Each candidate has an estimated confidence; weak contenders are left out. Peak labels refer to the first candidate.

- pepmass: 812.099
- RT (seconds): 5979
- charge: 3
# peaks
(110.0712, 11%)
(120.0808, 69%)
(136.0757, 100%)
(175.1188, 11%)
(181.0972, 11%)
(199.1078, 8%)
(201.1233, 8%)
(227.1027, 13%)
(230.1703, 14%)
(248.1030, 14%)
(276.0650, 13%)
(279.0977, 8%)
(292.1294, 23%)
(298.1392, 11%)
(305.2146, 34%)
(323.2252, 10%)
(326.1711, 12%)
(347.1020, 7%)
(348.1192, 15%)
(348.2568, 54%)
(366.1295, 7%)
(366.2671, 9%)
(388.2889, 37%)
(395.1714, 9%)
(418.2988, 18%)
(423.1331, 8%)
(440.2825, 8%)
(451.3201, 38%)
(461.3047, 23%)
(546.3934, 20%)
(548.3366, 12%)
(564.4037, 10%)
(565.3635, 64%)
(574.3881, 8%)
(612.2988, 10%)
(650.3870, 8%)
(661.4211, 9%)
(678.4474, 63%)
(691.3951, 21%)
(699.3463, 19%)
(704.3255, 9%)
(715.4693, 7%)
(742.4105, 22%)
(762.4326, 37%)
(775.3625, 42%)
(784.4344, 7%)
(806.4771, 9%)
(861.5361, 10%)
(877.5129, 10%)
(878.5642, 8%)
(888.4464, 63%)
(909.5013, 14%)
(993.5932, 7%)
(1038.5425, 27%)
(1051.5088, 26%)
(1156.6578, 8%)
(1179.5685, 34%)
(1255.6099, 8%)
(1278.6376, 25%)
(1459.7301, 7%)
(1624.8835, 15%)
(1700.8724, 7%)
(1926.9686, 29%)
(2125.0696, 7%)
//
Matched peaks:
136.0757	immonium Y
565.3635	y2
678.4474	y3
888.4464	b8
775.3625	b7
1179.5685	b10
305.2146	tag ion
1051.5088	b9
1278.6376	b11
348.1192	internal-YDS-18
548.3366	y2-17
326.1711	internal-PEV
298.1392	b3
612.2988	b6
861.5361	y5-17
661.4211	y3-17
704.3255	internal-PEVSQY
1156.6578	y7
878.5642	y5
993.5932	y6
366.1295	internal-YDS
Suggested sequence: APEVSQYIYQVYDSILK(+304.21)N
Confidence: secure
PTMs: a TMTpro tag on K17
Formula: C106[13C]7H173N23[15N]2O34
Theoretical neutral mass: 2433.2752 Da
Backbone bonds with an ion: 11 of 17
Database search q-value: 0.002
Protein: AP-2 complex subunit beta (Ap2b1, P62944)
Position in protein: 920-937
Protein's organism: Rattus norvegicus

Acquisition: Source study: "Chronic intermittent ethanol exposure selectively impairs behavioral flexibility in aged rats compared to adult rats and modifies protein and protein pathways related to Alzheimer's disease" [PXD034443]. Organism of origin: Rattus norvegicus. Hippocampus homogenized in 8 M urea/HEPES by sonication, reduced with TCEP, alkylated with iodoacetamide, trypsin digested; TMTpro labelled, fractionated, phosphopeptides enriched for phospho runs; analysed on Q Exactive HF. The sample: material: hippocampus; time: aged (70 weeks old at start); tmt mix: ethanol gavage and water gavage rats; fraction: 6. Enzyme: trypsin. Mass spectrometer used: Q Exactive HF.